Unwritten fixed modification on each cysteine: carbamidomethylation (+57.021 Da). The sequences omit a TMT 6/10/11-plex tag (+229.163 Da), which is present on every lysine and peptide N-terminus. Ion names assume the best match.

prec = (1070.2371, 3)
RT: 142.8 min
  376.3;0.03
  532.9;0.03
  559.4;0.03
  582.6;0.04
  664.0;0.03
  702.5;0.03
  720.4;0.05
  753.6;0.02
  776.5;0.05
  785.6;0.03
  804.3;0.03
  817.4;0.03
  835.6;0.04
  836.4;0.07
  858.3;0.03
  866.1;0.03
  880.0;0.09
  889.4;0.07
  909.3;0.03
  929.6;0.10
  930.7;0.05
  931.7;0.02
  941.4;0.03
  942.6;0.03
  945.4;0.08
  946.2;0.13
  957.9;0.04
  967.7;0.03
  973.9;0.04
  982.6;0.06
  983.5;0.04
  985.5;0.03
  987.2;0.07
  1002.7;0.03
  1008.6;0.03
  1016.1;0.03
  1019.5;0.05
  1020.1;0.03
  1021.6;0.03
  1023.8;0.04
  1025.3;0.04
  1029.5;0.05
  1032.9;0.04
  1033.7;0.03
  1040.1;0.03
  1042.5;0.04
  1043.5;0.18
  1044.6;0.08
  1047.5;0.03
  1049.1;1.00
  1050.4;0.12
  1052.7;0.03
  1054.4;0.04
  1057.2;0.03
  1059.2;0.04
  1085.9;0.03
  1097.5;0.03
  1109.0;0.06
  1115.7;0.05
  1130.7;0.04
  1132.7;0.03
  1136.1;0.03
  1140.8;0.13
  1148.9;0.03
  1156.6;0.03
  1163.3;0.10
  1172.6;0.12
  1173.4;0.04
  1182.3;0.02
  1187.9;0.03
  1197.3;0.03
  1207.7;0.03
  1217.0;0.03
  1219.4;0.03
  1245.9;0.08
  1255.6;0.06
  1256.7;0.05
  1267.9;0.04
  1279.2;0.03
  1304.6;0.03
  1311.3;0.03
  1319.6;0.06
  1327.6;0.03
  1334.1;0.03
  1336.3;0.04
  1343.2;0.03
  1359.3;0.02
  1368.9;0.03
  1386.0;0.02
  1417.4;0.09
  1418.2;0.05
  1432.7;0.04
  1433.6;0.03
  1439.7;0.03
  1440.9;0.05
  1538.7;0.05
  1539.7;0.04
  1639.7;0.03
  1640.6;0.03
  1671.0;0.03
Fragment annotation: 559.4 b3; 702.5 y4; 880.0 b13-H2O 2+; 929.6 y6; 930.7 y6 13C; 1140.8 b18 2+; 1163.3 b8; 1172.6 y9; 1173.4 y9 13C; 1319.6 y10; 1417.4 b23 2+; 1432.7 y11; 1433.6 y11 13C; 1439.7 b10; 1538.7 b11; 1539.7 b11 13C; 1639.7 b12; 1640.6 b12 13C
Leading candidate: SLEEFNDVYLVTHLM[Oxidation]GADLNNIVK
Match probability: 99%
Elemental formula: C138[13C]8H232N32[15N]2O44S
Monoisotopic mass: 3207.6891 Da
Error: +0.1 ppm
Backbone bonds with an ion: 11 of 23
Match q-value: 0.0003
Organism: Homo sapiens
Neutral mass: 3207.689 Da

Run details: This one is from Homo sapiens. The sample: fraction: 18. Proteins were subjected to digestion with trypsin. Acquired on Orbitrap Fusion Lumos with CID. Fragment masses are of low resolution, good to about 0.5 m/z.